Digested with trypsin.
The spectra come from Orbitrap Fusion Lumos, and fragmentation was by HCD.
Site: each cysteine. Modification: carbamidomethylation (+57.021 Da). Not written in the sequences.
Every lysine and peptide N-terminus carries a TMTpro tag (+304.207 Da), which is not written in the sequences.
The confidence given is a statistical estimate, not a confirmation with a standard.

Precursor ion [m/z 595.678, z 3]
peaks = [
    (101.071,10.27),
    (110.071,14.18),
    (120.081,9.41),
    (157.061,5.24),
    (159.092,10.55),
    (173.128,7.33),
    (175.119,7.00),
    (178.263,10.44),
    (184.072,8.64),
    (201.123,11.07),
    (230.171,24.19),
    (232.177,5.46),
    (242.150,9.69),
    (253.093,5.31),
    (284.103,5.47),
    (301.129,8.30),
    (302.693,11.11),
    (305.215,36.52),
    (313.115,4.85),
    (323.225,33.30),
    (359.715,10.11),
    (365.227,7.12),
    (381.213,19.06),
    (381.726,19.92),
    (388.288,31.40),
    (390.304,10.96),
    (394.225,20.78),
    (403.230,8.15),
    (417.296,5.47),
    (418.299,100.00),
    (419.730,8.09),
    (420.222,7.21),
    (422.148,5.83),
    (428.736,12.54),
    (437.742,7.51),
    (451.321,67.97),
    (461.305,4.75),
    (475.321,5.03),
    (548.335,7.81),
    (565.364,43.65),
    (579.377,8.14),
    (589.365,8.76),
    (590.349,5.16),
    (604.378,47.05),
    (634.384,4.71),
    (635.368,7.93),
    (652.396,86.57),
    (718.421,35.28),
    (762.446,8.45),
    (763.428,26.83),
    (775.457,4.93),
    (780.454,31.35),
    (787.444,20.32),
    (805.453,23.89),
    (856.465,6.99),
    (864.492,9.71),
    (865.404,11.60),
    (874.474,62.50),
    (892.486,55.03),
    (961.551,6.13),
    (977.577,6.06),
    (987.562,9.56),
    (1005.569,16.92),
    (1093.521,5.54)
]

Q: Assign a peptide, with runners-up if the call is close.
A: IWNSSLQSNK
How sure: confident, 99%

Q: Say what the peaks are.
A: 101.071: imm(Q) | 159.092: imm(W) | 173.128: int(SL-CO) | 201.123: int(SL) | 242.150: int(LQ) | 301.129: int(WN) | 305.215: whole tag | 381.726: y4-H2O++ | 390.304: a1 | 418.299: b1 | 451.321: y1 | 548.335: y2-NH3 | 565.364: y2 | 604.378: b2 | 634.384: y3-H2O | 635.368: y3-NH3 | 652.396: y3 | 718.421: b3 | 762.446: y4-H2O | 763.428: y4-NH3 | 780.454: y4 | 787.444: b4-H2O | 805.453: b4 | 864.492: a5 | 874.474: b5-H2O | 892.486: b5 | 977.577: a6 | 987.562: b6-H2O | 1005.569: b6

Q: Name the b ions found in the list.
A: b1, b2, b3, b4, b5 and b6.